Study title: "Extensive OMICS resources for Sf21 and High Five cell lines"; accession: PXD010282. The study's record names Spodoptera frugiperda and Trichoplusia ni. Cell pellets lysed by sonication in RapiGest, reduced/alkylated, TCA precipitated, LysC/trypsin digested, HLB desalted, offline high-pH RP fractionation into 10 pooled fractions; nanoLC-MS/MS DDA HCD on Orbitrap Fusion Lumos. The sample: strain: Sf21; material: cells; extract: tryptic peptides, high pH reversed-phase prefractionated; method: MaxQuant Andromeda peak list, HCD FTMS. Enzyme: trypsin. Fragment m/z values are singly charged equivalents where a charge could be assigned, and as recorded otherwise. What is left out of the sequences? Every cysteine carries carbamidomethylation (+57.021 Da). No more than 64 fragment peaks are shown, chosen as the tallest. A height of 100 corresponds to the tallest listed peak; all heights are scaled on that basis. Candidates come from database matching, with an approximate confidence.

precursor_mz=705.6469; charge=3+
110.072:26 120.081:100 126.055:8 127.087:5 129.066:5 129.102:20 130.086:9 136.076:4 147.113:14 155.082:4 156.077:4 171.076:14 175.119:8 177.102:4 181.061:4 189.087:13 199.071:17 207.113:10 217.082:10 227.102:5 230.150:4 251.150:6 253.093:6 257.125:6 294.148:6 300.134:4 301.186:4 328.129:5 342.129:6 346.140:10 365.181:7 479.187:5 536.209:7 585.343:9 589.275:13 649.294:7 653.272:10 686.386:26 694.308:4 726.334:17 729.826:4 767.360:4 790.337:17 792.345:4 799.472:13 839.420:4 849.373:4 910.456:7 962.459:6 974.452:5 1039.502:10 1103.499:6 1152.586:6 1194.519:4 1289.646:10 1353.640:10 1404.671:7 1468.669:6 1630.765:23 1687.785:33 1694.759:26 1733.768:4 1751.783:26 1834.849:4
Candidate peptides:
- ESFGPEDHIEALHCQAM(ox)K: 0.99
PTMs: oxidation on M17
Formula: C89H135N25O31S2
Calculated monoisotopic mass: 2113.9197 Da
Precursor mass error: -0.4 ppm
Intensity explained: 75%
Bonds covered: 12 of 17
Measured neutral mass: 2113.919 Da
Assignments: 120.081 [imm(F)] | 1687.785 [y15-CH4SO] | 110.072 [imm(H)] | 1694.759 [y14] | 1751.783 [y15] | 1630.765 [y14-CH4SO] | 129.102 [y1-H2O] | 790.337 [y6] | 199.071 [b2-H2O] | 726.334 [y6-CH4SO] | 147.113 [y1] | 189.087 [a2] | 589.275 [y5-CH4SO] | 1289.646 [y11-CH4SO] | 217.082 [b2] | 1353.640 [y11] | 1039.502 [y9-CH4SO] | 346.140 [b3-H2O] | 653.272 [y5] | 130.086 [y1-NH3] | 1404.671 [y12-CH4SO] | 365.181 [y3] | 910.456 [y8-CH4SO] | 294.148 [y2] | 1103.499 [y9] | 1468.669 [y12] | 1152.586 [y10-CH4SO] | 253.093 [int(DH)] | 251.150 [int(HI)] | 342.129 [int(PED)] | 227.102 [int(PE)] | 479.187 [int(PEDH)] | 127.087 [int(GP-CO)] | 974.452 [y8] | 155.082 [int(GP)] | 1834.849 [y16-CH4SO] | 839.420 [y7-CH4SO] | 230.150 [y2-CH4SO] | 301.186 [y3-CH4SO]